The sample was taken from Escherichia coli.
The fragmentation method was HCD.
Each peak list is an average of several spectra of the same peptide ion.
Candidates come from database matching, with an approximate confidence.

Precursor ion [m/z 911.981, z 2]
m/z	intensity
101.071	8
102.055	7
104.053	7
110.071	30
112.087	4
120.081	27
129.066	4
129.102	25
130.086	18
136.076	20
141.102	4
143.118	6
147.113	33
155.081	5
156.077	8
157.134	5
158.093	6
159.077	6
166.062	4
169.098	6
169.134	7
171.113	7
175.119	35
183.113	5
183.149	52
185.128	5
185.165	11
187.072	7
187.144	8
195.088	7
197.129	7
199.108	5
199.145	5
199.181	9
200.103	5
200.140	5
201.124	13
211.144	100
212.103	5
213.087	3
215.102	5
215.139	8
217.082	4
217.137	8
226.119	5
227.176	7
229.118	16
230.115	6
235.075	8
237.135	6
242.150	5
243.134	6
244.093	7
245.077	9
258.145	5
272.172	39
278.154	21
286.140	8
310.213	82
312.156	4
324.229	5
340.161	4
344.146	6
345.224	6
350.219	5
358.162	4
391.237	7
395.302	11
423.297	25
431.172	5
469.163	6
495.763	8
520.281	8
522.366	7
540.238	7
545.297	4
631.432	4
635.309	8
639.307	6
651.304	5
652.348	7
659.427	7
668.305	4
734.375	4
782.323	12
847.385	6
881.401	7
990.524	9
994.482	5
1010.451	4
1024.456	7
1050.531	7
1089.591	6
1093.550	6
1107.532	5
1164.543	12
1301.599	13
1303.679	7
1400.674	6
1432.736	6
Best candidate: PLVIVHGGGC(cam)VVDELMK
Chance of being right: 99%
Runners-up: none close
PTMs: carbamidomethylation on C10; Matched intensity: 56%; Source protein: Acetylglutamate kinase (argB, P0A6C8); Position in protein: 37-53
Matched peaks:
immonium E	102.055
immonium M	104.053
immonium H	110.071
y1-H2O	129.102
y1-NH3	130.086
y1	147.113
a2	183.149
int HG	195.088
int VV	199.145
b2	211.144
int VD	215.102
int EL-CO	215.139
int DE-CO	217.082
int VH	237.135
int EL	243.134
int DE	245.077
y2	278.154
b3	310.213
int VDE	344.146
int IVH	350.219
int DEL	358.162
y3	391.237
a4	395.302
b4	423.297
b10²⁺	495.763
y4	520.281
b5	522.366
b11²⁺	545.297
a6	631.432
y5	635.309
y12²⁺	651.304
b13²⁺	652.348
b6	659.427
y6	734.375
b10	990.524
b11	1089.591
y11	1164.543
y12	1301.599
b13	1303.679
y13	1400.674
b14	1432.736